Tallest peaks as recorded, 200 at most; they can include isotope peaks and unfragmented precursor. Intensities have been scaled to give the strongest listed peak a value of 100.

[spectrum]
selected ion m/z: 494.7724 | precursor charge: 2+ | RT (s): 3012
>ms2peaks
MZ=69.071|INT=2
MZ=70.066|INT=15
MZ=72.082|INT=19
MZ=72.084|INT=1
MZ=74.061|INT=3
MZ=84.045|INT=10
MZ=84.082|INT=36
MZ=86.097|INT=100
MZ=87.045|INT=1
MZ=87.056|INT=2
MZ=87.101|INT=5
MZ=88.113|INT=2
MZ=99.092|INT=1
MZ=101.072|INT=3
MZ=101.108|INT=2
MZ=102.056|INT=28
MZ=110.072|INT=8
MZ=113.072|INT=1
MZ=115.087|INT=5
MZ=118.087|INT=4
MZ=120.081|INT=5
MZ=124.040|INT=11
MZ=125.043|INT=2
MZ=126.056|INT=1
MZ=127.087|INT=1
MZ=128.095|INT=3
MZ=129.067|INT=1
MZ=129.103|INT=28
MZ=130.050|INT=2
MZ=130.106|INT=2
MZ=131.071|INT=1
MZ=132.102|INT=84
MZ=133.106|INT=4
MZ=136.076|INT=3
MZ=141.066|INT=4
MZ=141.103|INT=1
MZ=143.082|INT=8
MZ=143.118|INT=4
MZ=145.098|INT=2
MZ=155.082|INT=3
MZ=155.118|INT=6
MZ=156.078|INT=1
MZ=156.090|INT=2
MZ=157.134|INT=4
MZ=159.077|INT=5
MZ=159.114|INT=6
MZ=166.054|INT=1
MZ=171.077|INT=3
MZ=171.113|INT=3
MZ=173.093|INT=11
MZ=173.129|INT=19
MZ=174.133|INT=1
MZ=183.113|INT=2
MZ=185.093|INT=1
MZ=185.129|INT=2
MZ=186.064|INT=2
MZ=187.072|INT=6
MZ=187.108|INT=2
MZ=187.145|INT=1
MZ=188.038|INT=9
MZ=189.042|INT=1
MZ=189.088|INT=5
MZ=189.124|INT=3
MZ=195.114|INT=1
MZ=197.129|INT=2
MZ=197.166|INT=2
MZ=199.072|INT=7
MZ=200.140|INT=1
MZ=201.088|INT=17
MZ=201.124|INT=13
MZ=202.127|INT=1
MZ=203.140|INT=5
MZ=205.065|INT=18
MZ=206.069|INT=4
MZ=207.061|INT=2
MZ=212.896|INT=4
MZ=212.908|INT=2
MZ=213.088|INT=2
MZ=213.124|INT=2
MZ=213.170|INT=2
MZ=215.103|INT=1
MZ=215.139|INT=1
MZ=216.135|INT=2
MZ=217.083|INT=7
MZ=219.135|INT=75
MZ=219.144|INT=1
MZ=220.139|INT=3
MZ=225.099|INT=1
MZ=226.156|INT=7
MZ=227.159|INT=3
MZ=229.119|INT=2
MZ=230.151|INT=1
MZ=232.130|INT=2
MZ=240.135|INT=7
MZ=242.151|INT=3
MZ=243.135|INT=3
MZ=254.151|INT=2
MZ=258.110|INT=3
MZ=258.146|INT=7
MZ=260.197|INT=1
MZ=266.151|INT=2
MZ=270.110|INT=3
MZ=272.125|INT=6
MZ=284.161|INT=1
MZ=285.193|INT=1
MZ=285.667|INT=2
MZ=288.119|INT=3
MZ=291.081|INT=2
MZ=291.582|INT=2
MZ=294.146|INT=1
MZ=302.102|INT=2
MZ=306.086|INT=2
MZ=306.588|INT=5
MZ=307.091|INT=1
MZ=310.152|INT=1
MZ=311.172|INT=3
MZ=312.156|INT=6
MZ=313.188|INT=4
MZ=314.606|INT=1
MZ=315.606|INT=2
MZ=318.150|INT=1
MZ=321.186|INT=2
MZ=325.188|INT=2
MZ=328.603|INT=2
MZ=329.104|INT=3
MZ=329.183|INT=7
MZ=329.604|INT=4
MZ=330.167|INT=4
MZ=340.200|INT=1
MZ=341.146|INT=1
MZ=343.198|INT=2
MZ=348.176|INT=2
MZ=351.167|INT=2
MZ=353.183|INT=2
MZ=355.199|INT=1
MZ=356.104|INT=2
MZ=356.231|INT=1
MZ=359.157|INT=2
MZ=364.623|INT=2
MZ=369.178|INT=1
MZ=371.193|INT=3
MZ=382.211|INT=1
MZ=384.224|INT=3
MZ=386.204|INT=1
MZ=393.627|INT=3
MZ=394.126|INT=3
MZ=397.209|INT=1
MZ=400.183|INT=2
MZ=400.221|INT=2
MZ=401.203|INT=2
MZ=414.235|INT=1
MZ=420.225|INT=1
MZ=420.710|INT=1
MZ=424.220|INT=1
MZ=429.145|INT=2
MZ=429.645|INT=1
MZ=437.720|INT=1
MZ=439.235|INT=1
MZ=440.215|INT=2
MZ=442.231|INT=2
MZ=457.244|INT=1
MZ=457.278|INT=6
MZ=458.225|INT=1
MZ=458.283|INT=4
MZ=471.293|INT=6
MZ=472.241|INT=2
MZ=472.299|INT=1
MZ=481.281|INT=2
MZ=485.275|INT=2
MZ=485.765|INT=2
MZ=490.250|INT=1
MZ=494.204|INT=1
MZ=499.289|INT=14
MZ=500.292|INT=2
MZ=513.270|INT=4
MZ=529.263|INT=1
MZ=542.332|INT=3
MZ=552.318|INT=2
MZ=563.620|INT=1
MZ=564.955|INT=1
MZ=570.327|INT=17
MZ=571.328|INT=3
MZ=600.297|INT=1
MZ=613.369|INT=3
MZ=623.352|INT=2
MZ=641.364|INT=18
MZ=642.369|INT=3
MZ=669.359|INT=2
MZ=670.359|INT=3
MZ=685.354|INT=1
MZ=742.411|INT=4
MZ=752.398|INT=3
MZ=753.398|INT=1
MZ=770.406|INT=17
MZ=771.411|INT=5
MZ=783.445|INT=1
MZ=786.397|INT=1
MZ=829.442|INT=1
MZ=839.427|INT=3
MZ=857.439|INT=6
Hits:
1. KEAGIAAESL - confident, 99%
Modified residues: none; Chemical formula: C42H73N11O16; Precursor error: +6.6 ppm; Cleavages seen: 8 of 9; Protein match: Histone-lysine N-methyltransferase NSD2 (NSD2, O96028); Protein positions: 361-370; Organism: Homo sapiens; Observed mass: 987.530 Da
Fragment matches: 132.102 y1; 219.135 y2; 348.176 y3; 490.250 y5; 258.146 b2; 329.183 b3; 386.204 b4; 499.289 b5; 570.327 b6; 285.667 b6(2+); 641.364 b7; 321.186 b7(2+); 770.406 b8; 857.439 b9; 201.124 y2-18; 330.167 y3-18; 401.203 y4-18; 472.241 y5-18; 240.135 b2-18; 311.172 b3-18; 312.156 b3-17; 369.178 b4-17; 481.281 b5-18; 552.318 b6-18; 623.352 b7-18; 752.398 b8-18; 839.427 b9-18; 420.710 b9-17(2+); 101.108 a1; 230.151 a2; 471.293 a5; 542.332 a6; 613.369 a7; 742.411 a8; 829.442 a9; 485.765 parent-18(2+); 101.072 internal-AG-28; 115.087 internal-AA-28; 129.067 internal-AG; 143.082 internal-AA; 143.118 internal-GI-28; 157.134 internal-IA-28; 171.113 internal-GI; 173.093 internal-EA-28; 185.129 internal-IA; 189.088 internal-ES-28; 199.072 internal-ES-18; 201.088 internal-EA; 217.083 internal-ES; 242.151 internal-AGI; 258.110 internal-EAG; 270.110 internal-AES-18; 272.125 internal-AAE; 288.119 internal-AES; 313.188 internal-AGIA; 359.157 internal-AAES; 371.193 internal-EAGI; 84.045 E-18 immonium; 84.082 K-17 immonium; 86.097 L/I immonium; 102.056 E immonium; 87.101 L/I immonium iso1; 133.106 y1 iso1; 202.127 y2-18 iso1; 220.139 y2 iso1; 472.299 a5 iso1; 500.292 b5 iso1; 571.328 b6 iso1; 642.369 b7 iso1; 753.398 b8-18 iso1; 771.411 b8 iso1

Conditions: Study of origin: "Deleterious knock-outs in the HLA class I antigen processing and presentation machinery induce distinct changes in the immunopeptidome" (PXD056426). The biological source of the sample is Homo sapiens. Prep note: protease digestion skipped. How were the spectra acquired? On Q Exactive HF, using HCD.